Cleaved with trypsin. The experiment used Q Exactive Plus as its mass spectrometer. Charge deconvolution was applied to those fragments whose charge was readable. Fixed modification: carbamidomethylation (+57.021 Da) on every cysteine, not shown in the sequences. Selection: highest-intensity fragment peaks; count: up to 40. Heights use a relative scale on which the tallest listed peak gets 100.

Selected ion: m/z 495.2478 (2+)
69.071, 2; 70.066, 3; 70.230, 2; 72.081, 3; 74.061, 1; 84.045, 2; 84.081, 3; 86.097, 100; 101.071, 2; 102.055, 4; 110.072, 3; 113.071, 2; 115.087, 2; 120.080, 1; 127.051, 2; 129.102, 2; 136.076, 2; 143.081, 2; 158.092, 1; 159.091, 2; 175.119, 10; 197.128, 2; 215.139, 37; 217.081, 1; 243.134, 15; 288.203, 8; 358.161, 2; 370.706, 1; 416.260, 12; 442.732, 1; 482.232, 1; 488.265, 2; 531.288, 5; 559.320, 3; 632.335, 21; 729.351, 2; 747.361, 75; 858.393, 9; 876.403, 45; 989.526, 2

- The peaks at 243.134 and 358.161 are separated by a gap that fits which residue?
  The separation is 115.027, consistent with aspartate (D) at residue mass 115.027.

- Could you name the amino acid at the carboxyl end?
  Arginine, written R.

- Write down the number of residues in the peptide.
  8 residues.

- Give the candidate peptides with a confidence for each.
  - IEDTDQLR - very strong, 99%

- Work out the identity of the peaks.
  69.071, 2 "?"; 70.066, 3 "?"; 70.230, 2 "?"; 72.081, 3 "?"; 74.061, 1 "imm T"; 84.045, 2 "imm E-H2O"; 84.081, 3 "?"; 86.097, 100 "imm L/I"; 101.071, 2 "imm Q"; 102.055, 4 "imm E"; 110.072, 3 "?"; 113.071, 2 "?"; 115.087, 2 "?"; 120.080, 1 "?"; 127.051, 2 "?"; 129.102, 2 "?"; 136.076, 2 "?"; 143.081, 2 "?"; 158.092, 1 "y1-NH3"; 159.091, 2 "?"; 175.119, 10 "y1"; 197.128, 2 "?"; 215.139, 37 "a2"; 217.081, 1 "int(DT)"; 243.134, 15 "b2"; 288.203, 8 "y2"; 358.161, 2 "b3"; 370.706, 1 "?"; 416.260, 12 "y3"; 442.732, 1 "?"; 482.232, 1 "?"; 488.265, 2 "?"; 531.288, 5 "y4"; 559.320, 3 "?"; 632.335, 21 "y5"; 729.351, 2 "y6-H2O"; 747.361, 75 "y6"; 858.393, 9 "y7-H2O"; 876.403, 45 "y7"; 989.526, 2 "?"

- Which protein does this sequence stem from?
  Glutamate--tRNA ligase (gltX, Q9XCL6), residues 42 to 49.